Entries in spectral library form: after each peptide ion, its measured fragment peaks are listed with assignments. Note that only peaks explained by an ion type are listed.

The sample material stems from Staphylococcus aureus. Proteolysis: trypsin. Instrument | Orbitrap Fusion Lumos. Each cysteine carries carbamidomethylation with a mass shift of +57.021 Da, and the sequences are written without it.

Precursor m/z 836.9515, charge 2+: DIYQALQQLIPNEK
    [129.10,2] <y1-H2O>
    [136.07,14] <imm Y>
    [147.11,2] <y1>
    [201.12,11] <a2>
    [212.10,4] <int. PN>
    [229.12,6] <b2>
    [242.15,2] <int. LQ>
    [258.14,3] <y2-H2O>
    [276.15,5] <y2>
    [292.13,12] <int. YQ>
    [313.19,3] <int. QAL>
    [341.15,8] <int. PNE>
    [363.17,5] <int. YQA>
    [370.21,5] <int. LQQ>
    [373.17,3] <y3-NH3>
    [390.20,6] <y3>
    [392.18,5] <b3>
    [441.24,2] <int. QALQ>
    [469.24,4] <y4-H2O>
    [470.23,6] <y4-NH3>
    [476.25,2] <int. IYQA>
    [483.29,4] <int. LQQL>
    [487.25,100] <y4>
    [520.24,3] <b4>
    [563.28,2] <a5>
    [574.25,3] <b5-NH3>
    [591.28,16] <b5>
    [600.34,13] <y5>
    [704.36,7] <b6>
    [713.42,4] <y6>
    [824.46,3] <y7-NH3>
    [841.48,4] <y7>
    [952.51,4] <y8-NH3>
    [960.47,6] <b8>
    [969.53,4] <y8>
    [1073.56,5] <b9>
    [1082.61,7] <y9>
    [1153.66,10] <y10>
    [1281.71,3] <y11>
    [1444.77,2] <y12>
Assignment confidence: 99%

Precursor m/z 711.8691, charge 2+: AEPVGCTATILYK
    [129.10,2] <y1-H2O>
    [130.09,2] <y1-NH3>
    [136.07,3] <imm Y>
    [147.11,5] <y1>
    [169.13,33] <int. PV-CO>
    [173.09,11] <a2>
    [197.13,11] <int. PV>
    [201.09,9] <b2>
    [218.06,2] <int. GC>
    [254.15,5] <int. PVG>
    [310.18,8] <y2>
    [423.26,7] <y3>
    [536.34,3] <y4>
    [586.26,6] <int. PVGCTA>
    [708.43,4] <y6>
    [809.48,14] <y7>
    [969.51,10] <y8>
    [1026.53,100] <y9>
    [1125.59,20] <y10>
    [1222.65,64] <y11>
Assignment confidence: 99%

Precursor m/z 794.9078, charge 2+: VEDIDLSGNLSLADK
    [129.10,2] <y1-H2O>
    [147.11,5] <y1>
    [201.12,57] <a2>
    [227.07,3] <int. ED-H2O>
    [229.12,43] <b2>
    [244.13,2] <y2-H2O>
    [245.08,10] <int. ED>
    [259.10,2] <int. SGN>
    [262.14,7] <y2>
    [333.18,15] <y3>
    [344.15,84] <b3>
    [372.19,5] <int. LSGN>
    [429.23,13] <y4-NH3>
    [446.26,14] <y4>
    [457.23,5] <b4>
    [473.19,9] <int. EDID>
    [533.29,24] <y5>
    [572.26,6] <b5>
    [646.37,8] <y6>
    [760.42,7] <y7>
    [800.42,3] <y8-NH3>
    [811.38,3] <b8-H2O>
    [817.44,47] <y8>
    [886.47,4] <y9-H2O>
    [887.45,5] <y9-NH3>
    [904.47,100] <y9>
    [1017.55,46] <y10>
    [1114.58,6] <y11-H2O>
    [1115.55,4] <y11-NH3>
    [1132.58,98] <y11>
    [1245.66,25] <y12>
    [1360.69,41] <y13>
Assignment confidence: 99%

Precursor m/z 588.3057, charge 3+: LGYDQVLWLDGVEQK
    [129.10,7] <y1-H2O>
    [136.08,14] <imm Y>
    [159.09,70] <imm W>
    [229.12,9] <int. LD>
    [244.09,8] <int. DQ>
    [258.15,10] <y2-NH3>
    [272.12,8] <int. DGV>
    [272.18,14] <int. LW-CO>
    [275.17,12] <y2>
    [300.17,12] <int. LW>
    [386.20,23] <y3-H2O>
    [449.20,11] <b4>
    [560.30,43] <y5>
    [577.26,13] <b5>
    [658.32,11] <b6-H2O>
    [659.31,20] <b6-NH3>
    [675.33,100] <y6>
    [788.41,75] <y7>
    [957.48,15] <b8-H2O>
    [974.50,53] <y8>
Assignment confidence: 99%